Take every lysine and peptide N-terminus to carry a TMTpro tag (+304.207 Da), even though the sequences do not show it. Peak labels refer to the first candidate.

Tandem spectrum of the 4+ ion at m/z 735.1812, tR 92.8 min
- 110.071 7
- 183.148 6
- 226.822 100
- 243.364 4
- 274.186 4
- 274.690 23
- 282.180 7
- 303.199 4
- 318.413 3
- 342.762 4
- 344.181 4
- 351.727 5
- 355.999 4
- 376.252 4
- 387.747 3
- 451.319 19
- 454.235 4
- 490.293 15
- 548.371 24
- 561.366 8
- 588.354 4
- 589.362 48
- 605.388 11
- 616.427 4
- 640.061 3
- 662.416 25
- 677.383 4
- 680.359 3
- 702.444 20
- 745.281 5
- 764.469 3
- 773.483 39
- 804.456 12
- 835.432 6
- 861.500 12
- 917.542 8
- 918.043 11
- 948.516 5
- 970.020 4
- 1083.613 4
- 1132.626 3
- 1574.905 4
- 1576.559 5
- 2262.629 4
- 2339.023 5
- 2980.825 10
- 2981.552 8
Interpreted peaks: b3 (589.362), b5 (773.483), y4 (662.416), y2 (548.371), y2++ (274.690), b4 (702.444), y1 (451.319), b2 (490.293), b13++ (804.456), b15++ 13C (918.043), y3 (605.388), b15++ (917.542), a3 (561.366), int. LAP (282.180), Imm-H (110.071), y3++ (303.199), b1 (376.252)
Best match: ANVLAPLASETVHILLNNTGGPK, probability 0.99
Mods: only the fixed ones
Calculated monoisotopic mass: 2936.6944 Da
Share of listed intensity explained: 55%
Bond coverage: 11 of 22

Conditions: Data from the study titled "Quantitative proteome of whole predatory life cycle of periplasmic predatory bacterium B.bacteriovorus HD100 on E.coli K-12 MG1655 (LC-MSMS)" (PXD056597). The sample originates from Bdellovibrio bacteriovorus HD100. Conditions of this sample: strain: HD100 and K-12 MG1655; material: cell pellet; genotype: wild type; medium: Ca/HEPES buffer. Protease used: trypsin. The mass spectrometer used for acquisition was Orbitrap Fusion Lumos.